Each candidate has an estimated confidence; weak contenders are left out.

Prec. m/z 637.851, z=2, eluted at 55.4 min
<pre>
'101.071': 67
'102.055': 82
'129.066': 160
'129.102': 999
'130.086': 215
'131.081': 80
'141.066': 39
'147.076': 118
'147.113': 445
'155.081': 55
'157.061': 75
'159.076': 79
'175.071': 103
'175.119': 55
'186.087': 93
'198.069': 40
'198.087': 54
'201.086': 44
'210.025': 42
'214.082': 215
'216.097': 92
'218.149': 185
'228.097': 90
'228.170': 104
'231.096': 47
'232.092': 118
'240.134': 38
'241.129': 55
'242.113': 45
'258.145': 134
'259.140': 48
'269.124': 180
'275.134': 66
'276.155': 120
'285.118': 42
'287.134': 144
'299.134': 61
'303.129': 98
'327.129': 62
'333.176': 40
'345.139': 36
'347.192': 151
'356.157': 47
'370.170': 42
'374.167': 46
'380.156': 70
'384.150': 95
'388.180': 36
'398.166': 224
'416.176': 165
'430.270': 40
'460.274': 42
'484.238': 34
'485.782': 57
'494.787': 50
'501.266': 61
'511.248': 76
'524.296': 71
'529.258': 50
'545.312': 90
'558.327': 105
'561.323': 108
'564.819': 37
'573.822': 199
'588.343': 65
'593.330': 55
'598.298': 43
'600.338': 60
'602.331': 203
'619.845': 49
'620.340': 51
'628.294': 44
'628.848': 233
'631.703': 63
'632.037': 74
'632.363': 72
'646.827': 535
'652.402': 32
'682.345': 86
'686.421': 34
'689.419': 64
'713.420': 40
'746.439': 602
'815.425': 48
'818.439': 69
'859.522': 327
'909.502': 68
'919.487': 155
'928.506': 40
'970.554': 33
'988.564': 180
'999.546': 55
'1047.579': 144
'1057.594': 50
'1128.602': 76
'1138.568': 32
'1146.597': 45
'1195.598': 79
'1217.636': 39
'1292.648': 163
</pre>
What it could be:
  AGGTEIGKTLAEK (confident, 99%)
Share of listed intensity explained: 59%
Measured neutral mass: 1273.687 Da
Annotation: 101.071 = a(2)+, 102.055 = immonium E, 129.066 = b(2)+, 129.102 = y(1)-H2O+, 130.086 = y(1)-NH3+, 131.081 = GT-CO internal, 141.066 = GT-H2O internal, 147.113 = y(1)+, 159.076 = GT internal, 186.087 = b(3)+, 198.087 = GGT-H2O internal, 201.086 = AE internal, 216.097 = GGT internal, 231.096 = TE internal, 258.145 = y(2)-H2O+, 259.140 = a(4)+, 269.124 = b(4)-H2O+, 276.155 = y(2)+, 287.134 = b(4)+, 345.139 = GGTE internal, 347.192 = y(3)+, 388.180 = a(5)+, 398.166 = b(5)-H2O+, 416.176 = b(5)+, 430.270 = y(8)++, 460.274 = y(4)+, 485.782 = y(9)-H2O++, 494.787 = y(9)++, 501.266 = a(6)+, 511.248 = b(6)-H2O+, 529.258 = b(6)+, 545.312 = y(10)++, 561.323 = y(5)+, 564.819 = y(11)-H2O++, 573.822 = y(11)++, 593.330 = y(12)-H2O++, 602.331 = y(12)++, 628.848 = p-H2O++, 689.419 = y(6)+, 746.439 = y(7)+, 815.425 = b(9)+, 859.522 = y(8)+, 928.506 = b(10)+, 970.554 = y(9)-H2O+, 988.564 = y(9)+, 999.546 = b(11)+
Probable co-eluting peptide: SSGAASSAPGGGDGAEYKTLK (3+), giving 175.071 = b(2)+, 232.092 = b(3)+, 303.129 = b(4)+, 374.167 = b(5)+, 652.402 = y(5)+, 909.502 = y(8)+, 1138.568 = y(11)+, 1195.598 = y(12)+, 1292.648 = y(13)+

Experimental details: Species in the dataset: Homo sapiens and Mus musculus. The protease here was trypsin. Instrument of acquisition: Q Exactive.